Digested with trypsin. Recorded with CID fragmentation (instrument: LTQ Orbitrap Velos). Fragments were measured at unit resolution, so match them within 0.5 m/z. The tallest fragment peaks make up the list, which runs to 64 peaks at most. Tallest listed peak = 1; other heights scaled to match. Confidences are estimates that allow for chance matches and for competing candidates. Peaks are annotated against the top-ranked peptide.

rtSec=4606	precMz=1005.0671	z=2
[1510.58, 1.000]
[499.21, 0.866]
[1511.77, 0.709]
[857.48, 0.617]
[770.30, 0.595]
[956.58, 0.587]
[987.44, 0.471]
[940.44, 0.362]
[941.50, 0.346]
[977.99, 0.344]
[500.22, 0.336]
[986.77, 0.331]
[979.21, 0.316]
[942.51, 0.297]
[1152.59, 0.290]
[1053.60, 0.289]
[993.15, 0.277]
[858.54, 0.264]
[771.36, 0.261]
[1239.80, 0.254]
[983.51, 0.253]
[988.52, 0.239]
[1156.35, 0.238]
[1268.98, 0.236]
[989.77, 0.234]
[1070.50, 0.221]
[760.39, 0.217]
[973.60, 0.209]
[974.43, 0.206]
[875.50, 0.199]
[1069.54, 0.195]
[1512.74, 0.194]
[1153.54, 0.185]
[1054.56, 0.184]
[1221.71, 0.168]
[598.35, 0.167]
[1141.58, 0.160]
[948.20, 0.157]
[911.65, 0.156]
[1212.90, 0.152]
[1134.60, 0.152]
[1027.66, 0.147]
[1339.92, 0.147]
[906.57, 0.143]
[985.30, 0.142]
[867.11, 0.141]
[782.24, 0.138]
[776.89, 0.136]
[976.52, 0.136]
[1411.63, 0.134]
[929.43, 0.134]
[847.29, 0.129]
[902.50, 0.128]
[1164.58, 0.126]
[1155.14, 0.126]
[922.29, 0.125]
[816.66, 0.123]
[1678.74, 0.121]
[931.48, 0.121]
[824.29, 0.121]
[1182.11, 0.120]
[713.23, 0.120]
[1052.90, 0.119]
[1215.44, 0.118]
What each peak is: y5 (499.21), y6 (598.35), y7 (713.23), y8 (770.30), y9 (857.48), y10 (956.58), y11 (1069.54), y14 (1339.92), b10 (940.44), b11 (1053.60), b12 (1152.59), b13 (1239.80), b15 (1411.63), b16 (1510.58), b18 (1678.74), b12-H2O (1134.60), b13-H2O (1221.71), y8 isotope (771.36), y9 isotope (858.54), b11 isotope (1054.56), b12 isotope (1153.54), b16 isotope (1511.77)
Potential peptides:
1. TAVVEGLAQAIVSGDVPAAIK [very high, 99%]
Modifications: none
Formula: C89H153N23O29
Mass error: -0.4 ppm
Intensity explained: 48%
Bonds covered: 9 of 20
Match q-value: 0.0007